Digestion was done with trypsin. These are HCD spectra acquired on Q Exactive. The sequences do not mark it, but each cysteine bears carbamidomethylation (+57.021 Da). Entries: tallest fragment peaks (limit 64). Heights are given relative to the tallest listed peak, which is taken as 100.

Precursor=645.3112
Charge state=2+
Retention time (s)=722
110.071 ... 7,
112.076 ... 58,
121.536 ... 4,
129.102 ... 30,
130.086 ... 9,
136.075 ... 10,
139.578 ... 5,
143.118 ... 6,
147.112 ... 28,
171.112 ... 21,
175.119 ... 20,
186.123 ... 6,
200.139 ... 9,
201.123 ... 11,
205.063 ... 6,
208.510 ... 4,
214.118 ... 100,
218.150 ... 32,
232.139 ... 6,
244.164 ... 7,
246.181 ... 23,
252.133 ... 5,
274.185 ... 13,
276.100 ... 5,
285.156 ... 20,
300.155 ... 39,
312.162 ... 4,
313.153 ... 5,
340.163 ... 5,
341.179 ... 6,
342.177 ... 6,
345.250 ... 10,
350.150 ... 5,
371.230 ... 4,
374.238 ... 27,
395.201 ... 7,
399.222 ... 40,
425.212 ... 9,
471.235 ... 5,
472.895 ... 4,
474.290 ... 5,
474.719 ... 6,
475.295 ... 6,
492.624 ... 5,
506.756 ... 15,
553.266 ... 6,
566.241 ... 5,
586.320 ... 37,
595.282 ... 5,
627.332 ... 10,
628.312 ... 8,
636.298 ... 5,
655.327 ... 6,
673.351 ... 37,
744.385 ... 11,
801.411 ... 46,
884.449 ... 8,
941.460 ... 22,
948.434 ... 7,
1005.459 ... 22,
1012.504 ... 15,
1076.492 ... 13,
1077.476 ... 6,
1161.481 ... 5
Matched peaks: y1 +K 147.11, y2 +A 218.15, y4 +GV 374.24, y6 +PD 586.32, y7 +S 673.35, y8 +A 744.39, y9 +G 801.41, y10 +M[Oxidation] 948.43, y10 2+ 474.72, y11 +G 1005.46, y12 +A 1076.49, b2 +GK[Formyl] 214.12, b3 +A 285.16, b4 +G 342.18, y1-H2O 129.10, y1-NH3 130.09, y2-H2O 200.14, y2-NH3 201.12, y10-CH4SO 884.45, y11-CH4SO 941.46, y12-CH4SO 1012.50, b5-CH4SO 425.21, a2 186.12, precursor-H2O 2+ 636.30, int VA-CO 143.12, int VA 171.11, int GM[Oxidation] 205.06, int AGM[Oxidation] 276.10
Shortlist: {"GK[Formyl]AGM[Oxidation]GASPDGVAK": 0.85}
Formula: C52H88N16O20S
Explained intensity: 59%
Bonds covered: 10 of 13
Observed mass: 1288.608 Da